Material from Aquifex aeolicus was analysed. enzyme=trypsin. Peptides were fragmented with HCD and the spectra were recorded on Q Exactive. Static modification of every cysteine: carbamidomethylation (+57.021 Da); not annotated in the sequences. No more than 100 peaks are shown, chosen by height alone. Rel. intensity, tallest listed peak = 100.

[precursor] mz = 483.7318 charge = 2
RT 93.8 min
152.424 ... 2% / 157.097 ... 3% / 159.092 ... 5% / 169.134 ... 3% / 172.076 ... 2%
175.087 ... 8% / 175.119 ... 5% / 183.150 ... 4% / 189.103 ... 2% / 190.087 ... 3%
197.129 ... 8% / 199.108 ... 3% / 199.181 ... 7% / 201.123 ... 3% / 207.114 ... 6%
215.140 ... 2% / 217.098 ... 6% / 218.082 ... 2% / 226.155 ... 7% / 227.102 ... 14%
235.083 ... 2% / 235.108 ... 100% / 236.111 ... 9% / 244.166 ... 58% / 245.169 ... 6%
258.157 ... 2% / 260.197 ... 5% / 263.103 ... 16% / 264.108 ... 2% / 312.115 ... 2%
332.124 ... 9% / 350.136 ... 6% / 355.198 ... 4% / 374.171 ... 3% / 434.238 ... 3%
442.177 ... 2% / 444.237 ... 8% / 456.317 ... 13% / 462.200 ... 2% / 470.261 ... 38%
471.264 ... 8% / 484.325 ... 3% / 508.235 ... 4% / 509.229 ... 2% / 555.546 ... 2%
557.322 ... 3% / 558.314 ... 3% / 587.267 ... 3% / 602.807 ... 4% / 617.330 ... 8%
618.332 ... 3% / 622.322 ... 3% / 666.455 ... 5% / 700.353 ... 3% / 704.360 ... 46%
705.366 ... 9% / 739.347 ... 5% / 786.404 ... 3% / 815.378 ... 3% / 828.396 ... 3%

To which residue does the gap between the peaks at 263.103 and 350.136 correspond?
The difference is 87.033, which corresponds to serine (S), residue mass 87.032.

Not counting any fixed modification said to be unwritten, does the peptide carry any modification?
None to report.

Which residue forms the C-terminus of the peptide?
Lysine [K].

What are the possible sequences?
DFSFPEPK (almost certain, 99%)

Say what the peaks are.
244.166 y2; 470.261 y4; 617.330 y5; 704.360 y6; 263.103 b2; 350.136 b3; 226.155 y2-18; 355.198 y3-18; 332.124 b3-18; 235.108 a2; 199.108 int(PE-28); 227.102 int(PE); 374.171 int(FPE); 236.111 a2 M+1; 245.169 y2 M+1; 264.108 b2 M+1; 471.264 y4 M+1; 618.332 y5 M+1; 705.366 y6 M+1

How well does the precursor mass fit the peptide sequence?
Calc. m/z 483.7320, error -0.4 ppm.

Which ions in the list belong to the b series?
b2 and b3.

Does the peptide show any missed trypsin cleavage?
Count: 0.